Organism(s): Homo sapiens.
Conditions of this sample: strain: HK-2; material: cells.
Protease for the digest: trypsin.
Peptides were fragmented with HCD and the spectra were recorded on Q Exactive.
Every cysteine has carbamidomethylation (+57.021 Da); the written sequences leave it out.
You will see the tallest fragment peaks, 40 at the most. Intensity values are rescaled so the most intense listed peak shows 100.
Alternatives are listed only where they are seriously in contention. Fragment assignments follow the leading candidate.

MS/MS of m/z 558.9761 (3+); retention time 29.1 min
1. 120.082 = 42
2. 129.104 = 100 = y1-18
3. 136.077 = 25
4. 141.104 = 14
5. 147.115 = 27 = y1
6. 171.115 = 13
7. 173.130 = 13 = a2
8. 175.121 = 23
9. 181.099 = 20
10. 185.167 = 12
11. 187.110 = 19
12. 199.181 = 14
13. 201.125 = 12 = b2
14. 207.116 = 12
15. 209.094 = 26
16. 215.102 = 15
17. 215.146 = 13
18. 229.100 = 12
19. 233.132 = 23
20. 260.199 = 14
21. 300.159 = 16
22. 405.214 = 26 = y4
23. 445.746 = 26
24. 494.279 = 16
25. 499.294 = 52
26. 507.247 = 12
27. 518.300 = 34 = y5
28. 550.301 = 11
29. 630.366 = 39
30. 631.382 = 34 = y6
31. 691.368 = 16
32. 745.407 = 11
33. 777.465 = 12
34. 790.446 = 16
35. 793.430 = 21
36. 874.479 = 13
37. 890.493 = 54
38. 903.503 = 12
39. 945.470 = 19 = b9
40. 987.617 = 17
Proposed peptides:
1. SLKEISDGDVIISGNK | strong
Mods: none
Error: +13.7 ppm
Share of listed intensity explained: 29%
Measured neutral mass: 1673.906 Da
Residues the ladder does not order: S1-L2, K3-D9, S13-N15